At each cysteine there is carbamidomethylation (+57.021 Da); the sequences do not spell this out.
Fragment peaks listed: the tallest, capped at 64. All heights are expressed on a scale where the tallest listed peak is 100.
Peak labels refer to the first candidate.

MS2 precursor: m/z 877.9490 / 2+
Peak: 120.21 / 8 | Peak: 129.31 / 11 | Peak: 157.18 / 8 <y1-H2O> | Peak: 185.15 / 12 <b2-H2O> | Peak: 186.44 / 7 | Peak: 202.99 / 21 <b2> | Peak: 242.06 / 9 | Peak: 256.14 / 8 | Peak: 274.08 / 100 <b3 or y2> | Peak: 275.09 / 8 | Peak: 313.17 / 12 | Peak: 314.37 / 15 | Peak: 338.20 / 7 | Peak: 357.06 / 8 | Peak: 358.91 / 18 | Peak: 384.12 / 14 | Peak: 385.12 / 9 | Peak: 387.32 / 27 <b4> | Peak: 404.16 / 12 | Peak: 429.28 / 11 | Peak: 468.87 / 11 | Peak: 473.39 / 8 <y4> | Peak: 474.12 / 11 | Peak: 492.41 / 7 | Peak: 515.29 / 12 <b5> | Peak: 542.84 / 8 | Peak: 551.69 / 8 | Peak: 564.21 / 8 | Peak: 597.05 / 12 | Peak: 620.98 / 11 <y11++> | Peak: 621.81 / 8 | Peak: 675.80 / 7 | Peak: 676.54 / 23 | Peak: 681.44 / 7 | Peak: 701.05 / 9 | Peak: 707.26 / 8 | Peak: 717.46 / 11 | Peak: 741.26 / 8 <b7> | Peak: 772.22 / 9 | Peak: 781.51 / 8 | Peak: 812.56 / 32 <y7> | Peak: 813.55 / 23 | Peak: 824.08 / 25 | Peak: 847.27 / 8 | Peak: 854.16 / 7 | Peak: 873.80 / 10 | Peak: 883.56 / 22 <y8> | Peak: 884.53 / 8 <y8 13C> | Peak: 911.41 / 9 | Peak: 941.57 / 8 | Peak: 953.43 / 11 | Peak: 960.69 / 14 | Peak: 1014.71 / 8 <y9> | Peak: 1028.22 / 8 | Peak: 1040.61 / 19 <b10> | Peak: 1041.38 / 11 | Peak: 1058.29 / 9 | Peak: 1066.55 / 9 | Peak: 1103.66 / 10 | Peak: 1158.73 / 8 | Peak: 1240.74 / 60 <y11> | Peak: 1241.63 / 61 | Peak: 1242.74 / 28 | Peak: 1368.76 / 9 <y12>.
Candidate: MAALQPEMAPLEAQVR
Confidence in the match: 99%
Elemental formula: C75H127N21O23S2
Mass error: -1.2 ppm
Intensity explained: 39%
Cleavages seen: 8 of 15
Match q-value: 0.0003
Observed mass: 1753.883 Da
Order not fixed by the main ion series: M1-A2, A3-L4, P6-E7, L11-E12, A13-R16

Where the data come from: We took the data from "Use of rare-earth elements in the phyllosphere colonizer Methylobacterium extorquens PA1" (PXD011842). The sample originates from Methylorubrum extorquens PA1. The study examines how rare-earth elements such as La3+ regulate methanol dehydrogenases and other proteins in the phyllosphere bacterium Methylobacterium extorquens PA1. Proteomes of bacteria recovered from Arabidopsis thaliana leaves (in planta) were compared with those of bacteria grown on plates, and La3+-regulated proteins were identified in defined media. Sample details: strain: PA1; material: bacterial cells. For digestion, trypsin was used. Acquisition: HCD on Orbitrap Fusion. MS2 resolution: low (0.5 m/z tolerance).